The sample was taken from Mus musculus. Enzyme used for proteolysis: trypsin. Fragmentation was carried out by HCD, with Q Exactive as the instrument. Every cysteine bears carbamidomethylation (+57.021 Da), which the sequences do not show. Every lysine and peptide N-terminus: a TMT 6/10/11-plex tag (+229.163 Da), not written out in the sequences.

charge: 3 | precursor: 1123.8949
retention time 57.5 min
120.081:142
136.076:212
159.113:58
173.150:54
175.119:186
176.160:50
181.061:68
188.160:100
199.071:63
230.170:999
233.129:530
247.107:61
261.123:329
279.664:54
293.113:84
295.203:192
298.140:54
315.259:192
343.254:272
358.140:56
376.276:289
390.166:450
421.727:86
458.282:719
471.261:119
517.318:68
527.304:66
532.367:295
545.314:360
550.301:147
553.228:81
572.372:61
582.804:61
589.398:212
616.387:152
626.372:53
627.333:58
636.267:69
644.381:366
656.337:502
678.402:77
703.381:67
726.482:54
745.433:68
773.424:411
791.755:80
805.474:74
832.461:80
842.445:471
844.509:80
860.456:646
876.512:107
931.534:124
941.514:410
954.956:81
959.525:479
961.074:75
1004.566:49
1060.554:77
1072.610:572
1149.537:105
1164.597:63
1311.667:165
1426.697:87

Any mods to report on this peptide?
None.

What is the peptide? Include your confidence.
  LDSVESVLPYEYTAFDFCQASEGKR, 0.99

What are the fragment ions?
* 120.081 = Imm-F
* 136.076 = Imm-Y
* 175.119 = y(1)
* 230.170 = intact tag
* 233.129 = int(PY-CO)
* 261.123 = int(PY)
* 293.113 = int(YE)
* 295.203 = y(3)^2+
* 315.259 = a(1)
* 343.254 = b(1)
* 390.166 = int(PYE)
* 458.282 = b(2)
* 517.318 = a(3)
* 527.304 = b(3)-H2O
* 545.314 = b(3)
* 553.228 = int(PYEY)
* 572.372 = y(3)-NH3
* 582.804 = y(8)^2+
* 589.398 = y(3)
* 616.387 = a(4)
* 626.372 = b(4)-H2O
* 644.381 = b(4)
* 656.337 = y(9)^2+
* 745.433 = a(5)
* 773.424 = b(5)
* 805.474 = y(5)
* 832.461 = a(6)
* 842.445 = b(6)-H2O
* 860.456 = b(6)
* 876.512 = y(6)
* 931.534 = a(7)
* 941.514 = b(7)-H2O
* 954.956 = y(14)^2+
* 959.525 = b(7)
* 1004.566 = y(7)
* 1072.610 = b(8)
* 1149.537 = y(17)^2+
* 1164.597 = y(8)
* 1311.667 = y(9)
* 1426.697 = y(10)

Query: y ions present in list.
y1, y3, y5, y6, y7, y8, y9, y10, y14 and y17.